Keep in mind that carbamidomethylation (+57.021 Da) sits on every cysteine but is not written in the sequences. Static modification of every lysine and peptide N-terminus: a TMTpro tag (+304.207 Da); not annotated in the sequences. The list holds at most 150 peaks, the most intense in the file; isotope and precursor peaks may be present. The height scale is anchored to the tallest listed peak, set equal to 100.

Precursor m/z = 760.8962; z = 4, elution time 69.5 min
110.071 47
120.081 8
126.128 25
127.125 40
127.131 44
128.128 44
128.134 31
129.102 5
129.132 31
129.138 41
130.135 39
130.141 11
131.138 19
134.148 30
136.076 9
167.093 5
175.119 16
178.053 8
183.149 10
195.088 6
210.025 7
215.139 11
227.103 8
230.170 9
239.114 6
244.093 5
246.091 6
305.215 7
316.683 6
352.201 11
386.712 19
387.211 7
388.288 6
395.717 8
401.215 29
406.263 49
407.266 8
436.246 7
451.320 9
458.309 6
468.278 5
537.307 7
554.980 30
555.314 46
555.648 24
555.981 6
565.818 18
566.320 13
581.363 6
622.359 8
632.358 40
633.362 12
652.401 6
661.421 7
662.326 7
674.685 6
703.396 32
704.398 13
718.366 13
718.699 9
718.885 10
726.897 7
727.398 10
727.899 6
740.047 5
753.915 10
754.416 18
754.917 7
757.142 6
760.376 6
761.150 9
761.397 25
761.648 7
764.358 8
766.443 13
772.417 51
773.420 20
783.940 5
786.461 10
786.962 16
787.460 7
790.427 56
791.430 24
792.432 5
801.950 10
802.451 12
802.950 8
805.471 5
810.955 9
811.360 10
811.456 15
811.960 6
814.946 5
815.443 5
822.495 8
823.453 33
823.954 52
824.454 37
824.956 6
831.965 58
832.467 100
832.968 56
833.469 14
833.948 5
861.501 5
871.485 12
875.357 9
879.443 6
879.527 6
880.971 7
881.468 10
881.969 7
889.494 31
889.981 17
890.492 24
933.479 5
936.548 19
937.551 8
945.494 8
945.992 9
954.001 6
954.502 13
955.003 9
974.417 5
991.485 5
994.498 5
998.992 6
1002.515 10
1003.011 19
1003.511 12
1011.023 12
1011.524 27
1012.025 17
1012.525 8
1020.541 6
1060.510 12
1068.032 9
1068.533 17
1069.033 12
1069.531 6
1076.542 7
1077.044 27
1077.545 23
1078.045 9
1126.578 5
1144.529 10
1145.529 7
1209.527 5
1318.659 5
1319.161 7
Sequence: TPEASVMNEDPISNLCRPPLRSPR (prob. 90%)
Mods: only the fixed ones; Elemental formula: C122[13C]7H215N37[15N]2O41S2; Explained intensity: 63%; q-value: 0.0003
Peak annotations: 126.128 reporter, 127.125 reporter, 127.131 reporter, 128.128 reporter, 128.134 reporter, 129.132 reporter, 129.138 reporter, 130.135 reporter, 130.141 reporter, 131.138 reporter, 134.148 reporter, 175.119 y1, 305.215 tag ion, 406.263 b1, 407.266 b1 isotope, 554.980 y14^3+, 555.314 y14^3+ isotope, 555.648 y14^3+ 2nd isotope, 555.981 y14^3+ 3rd isotope, 632.358 b3, 633.362 b3 isotope, 703.396 b4, 704.398 b4 isotope, 726.897 y12^2+, 727.398 y12^2+ isotope, 727.899 y12^2+ 2nd isotope, 772.417 b5-H2O, 773.420 b5-H2O isotope, 790.427 b5, 791.430 b5 isotope, 792.432 b5 2nd isotope, 805.471 y7-NH3, 822.495 y7, 823.453 y14-NH3^2+, 823.954 y14-NH3^2+ isotope, 824.454 y14-NH3^2+ 2nd isotope, 824.956 y14-NH3^2+ 3rd isotope, 831.965 y14^2+, 832.467 y14^2+ isotope, 832.968 y14^2+ 2nd isotope, 833.469 y14^2+ 3rd isotope, 861.501 a6, 871.485 b6-H2O, 880.971 y15-NH3^2+, 881.468 y15-NH3^2+ isotope, 881.969 y15-NH3^2+ 2nd isotope, 889.494 b6, 890.492 b6 isotope, 945.494 y16-NH3^2+, 945.992 y16-NH3^2+ isotope, 954.001 y16^2+, 954.502 y16^2+ isotope, 955.003 y16^2+ 2nd isotope, 1011.023 y17^2+, 1011.524 y17^2+ isotope, 1012.025 y17^2+ 2nd isotope, 1012.525 y17^2+ 3rd isotope, 1020.541 b7, 1068.032 y18-NH3^2+, 1068.533 y18-NH3^2+ isotope, 1069.033 y18-NH3^2+ 2nd isotope, 1069.531 y18-NH3^2+ 3rd isotope, 1076.542 y18^2+

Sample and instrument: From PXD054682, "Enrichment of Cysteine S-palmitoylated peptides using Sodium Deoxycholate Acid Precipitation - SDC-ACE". Species in the dataset: Acyrthosiphon pisum and Mus musculus. The sample: material: tissue membrane protein fraction (pooled TMT mix of six tissues); tmt channels: kidney, heart, brain, liver, brown adipose tissue, white adipose tissue (2 replicates each), tissue mixture; extract: SDC-ACE enriched de-palmitoylated peptides; method: TMTpro labelling, high pH RP fractionation, Orbitrap Exploris 480, HCD; fraction: high pH fraction 05. The digestion used trypsin. Ions fragmented via HCD.